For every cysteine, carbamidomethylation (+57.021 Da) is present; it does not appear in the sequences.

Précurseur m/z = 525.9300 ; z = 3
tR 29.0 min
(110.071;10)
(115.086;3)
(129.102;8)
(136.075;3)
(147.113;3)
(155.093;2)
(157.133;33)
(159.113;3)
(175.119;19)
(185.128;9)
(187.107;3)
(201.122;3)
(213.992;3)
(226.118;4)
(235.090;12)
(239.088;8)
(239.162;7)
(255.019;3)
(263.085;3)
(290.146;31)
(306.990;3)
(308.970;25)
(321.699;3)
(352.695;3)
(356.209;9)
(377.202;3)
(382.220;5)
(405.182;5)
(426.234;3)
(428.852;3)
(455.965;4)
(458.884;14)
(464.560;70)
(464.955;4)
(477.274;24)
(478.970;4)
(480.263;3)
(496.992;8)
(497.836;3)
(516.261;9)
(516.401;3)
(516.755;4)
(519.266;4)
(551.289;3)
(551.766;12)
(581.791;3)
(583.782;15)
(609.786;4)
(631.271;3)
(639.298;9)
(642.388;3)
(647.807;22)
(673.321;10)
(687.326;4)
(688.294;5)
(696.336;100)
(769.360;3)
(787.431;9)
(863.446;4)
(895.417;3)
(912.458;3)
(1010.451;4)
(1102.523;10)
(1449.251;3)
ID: ALPQRPPQGPEDDR 90%
Modified residues: none
Monoisotopic mass: 1574.7801 Da
Error: -7.6 ppm
Matched intensity: 54%
Bond coverage: 8 of 13
From protein: Protein PAT1 homolog 1 (PATL1, Q86TB9)
Organism: Homo sapiens
Fragment annotation:
(110.071;10) <?>
(115.086;3) <?>
(129.102;8) <?>
(136.075;3) <?>
(147.113;3) <?>
(155.093;2) <?>
(157.133;33) <a2>
(159.113;3) <?>
(175.119;19) <y1>
(185.128;9) <b2>
(187.107;3) <?>
(201.122;3) <?>
(213.992;3) <?>
(226.118;4) <PQ internal>
(235.090;12) <?>
(239.088;8) <?>
(239.162;7) <?>
(255.019;3) <?>
(263.085;3) <?>
(290.146;31) <y2>
(306.990;3) <?>
(308.970;25) <?>
(321.699;3) <?>
(352.695;3) <?>
(356.209;9) <?>
(377.202;3) <?>
(382.220;5) <PQR internal>
(405.182;5) <?>
(426.234;3) <?>
(428.852;3) <?>
(455.965;4) <?>
(458.884;14) <?>
(464.560;70) <y12 3+>
(464.955;4) <?>
(477.274;24) <?>
(478.970;4) <?>
(480.263;3) <?>
(496.992;8) <?>
(497.836;3) <?>
(516.261;9) <?>
(516.401;3) <?>
(516.755;4) <?>
(519.266;4) <?>
(551.289;3) <?>
(551.766;12) <?>
(581.791;3) <?>
(583.782;15) <y10 2+>
(609.786;4) <?>
(631.271;3) <y5>
(639.298;9) <y11-NH3 2+>
(642.388;3) <?>
(647.807;22) <y11 2+>
(673.321;10) <?>
(687.326;4) <y12-H2O 2+>
(688.294;5) <y6>
(696.336;100) <y12 2+>
(769.360;3) <?>
(787.431;9) <?>
(863.446;4) <?>
(895.417;3) <?>
(912.458;3) <?>
(1010.451;4) <y9>
(1102.523;10) <?>
(1449.251;3) <?>

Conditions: This sample is of Homo sapiens origin. Dissociation method: HCD.